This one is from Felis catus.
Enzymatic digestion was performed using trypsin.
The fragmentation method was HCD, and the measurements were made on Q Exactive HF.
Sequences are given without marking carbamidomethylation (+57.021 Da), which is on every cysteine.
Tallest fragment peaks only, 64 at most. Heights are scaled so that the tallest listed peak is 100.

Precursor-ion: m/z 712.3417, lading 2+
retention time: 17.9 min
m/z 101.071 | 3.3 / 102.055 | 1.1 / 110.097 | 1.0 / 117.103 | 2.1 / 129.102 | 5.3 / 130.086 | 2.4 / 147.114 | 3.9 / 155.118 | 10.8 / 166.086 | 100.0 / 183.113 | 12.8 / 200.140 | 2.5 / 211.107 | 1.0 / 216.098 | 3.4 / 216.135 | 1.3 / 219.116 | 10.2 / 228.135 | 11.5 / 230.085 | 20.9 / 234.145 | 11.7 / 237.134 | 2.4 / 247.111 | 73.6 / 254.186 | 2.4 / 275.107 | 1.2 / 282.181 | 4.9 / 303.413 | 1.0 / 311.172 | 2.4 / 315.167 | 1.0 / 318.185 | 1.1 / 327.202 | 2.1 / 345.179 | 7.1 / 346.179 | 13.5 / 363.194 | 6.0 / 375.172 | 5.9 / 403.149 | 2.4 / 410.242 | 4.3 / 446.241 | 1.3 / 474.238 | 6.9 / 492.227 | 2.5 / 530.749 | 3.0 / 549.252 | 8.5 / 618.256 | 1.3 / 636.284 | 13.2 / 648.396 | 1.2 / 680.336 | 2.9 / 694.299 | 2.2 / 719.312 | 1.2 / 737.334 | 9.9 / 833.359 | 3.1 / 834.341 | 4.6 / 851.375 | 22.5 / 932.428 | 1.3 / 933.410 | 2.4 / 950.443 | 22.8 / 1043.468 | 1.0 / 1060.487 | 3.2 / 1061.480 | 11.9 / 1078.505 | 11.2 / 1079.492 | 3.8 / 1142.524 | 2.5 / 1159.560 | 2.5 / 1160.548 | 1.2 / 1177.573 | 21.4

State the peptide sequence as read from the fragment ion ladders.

Given a precursor m/z of 712.3417 and a charge of 2+, the neutral mass equals 1422.669 Da.

y ladder, read from the C-terminal end, beginning with water plus a proton (19.018):
y1 147.114: +128.096 = K
y2 234.145: +87.031 = S
y4 492.227: +258.082 = maybe E + E
y5 549.252: +57.025 = G
y6 636.284: +87.032 = S
y7 737.334: +101.050 = T
y8 851.375: +114.041 = N
y9 950.443: +99.068 = V
y10 1078.505: +128.062 = Q
y11 1177.573: +99.068 = V
Gap from the last y ion to MH+: 246.10 = a gap (could be M(+15.99) + V, in either order)

Starting from a proton (1.007), the b series reads from the N-terminus:
b2 247.111: +246.104 = a gap (could be M(+15.99) + V, in either order)
b3 346.179: +99.068 = V
b4 474.238: +128.059 = Q

Combined: [gap 246.104]VQVNTSG[gap 258.082]SK. These steps give only the mass of each gap.

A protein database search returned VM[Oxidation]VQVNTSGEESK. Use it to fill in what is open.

VM[Oxidation] accounts for the 246.104 gap (calc. 246.104).
EE accounts for the 258.082 gap (calc. 258.085).
Peptide mass: 1422.666 Da (calculated).

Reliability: 99%
Peak identities:
b2	247.111
y9	950.443
y8	851.375
y11	1177.573
b3	346.179
y6	636.284
b2-CH4SO	183.113
y2	234.145
int VQ	228.135
y10	1078.505
a2	219.116
y7	737.334
y5	549.252
y3-H2O	345.179
b4	474.238
int M[Oxidation]VQ	375.172
y1-H2O	129.102
b3-CH4SO	282.181
y8-NH3	834.341
b4-CH4SO	410.242
y1	147.114
int NT	216.098
imm(Q)	101.071
y10-H2O	1060.487
y8-H2O	833.359
y10-H2O^2	530.749
y4	492.227
y11-H2O	1159.560
int VQ-CO	200.140
y1-NH3	130.086
int SGEE	403.149
y9-NH3	933.410
int VQV	327.202
y9-H2O	932.428
y2-H2O	216.135
a4	446.241
y11-NH3	1160.548
a3	318.185
imm(E)	102.055
int VNT	315.167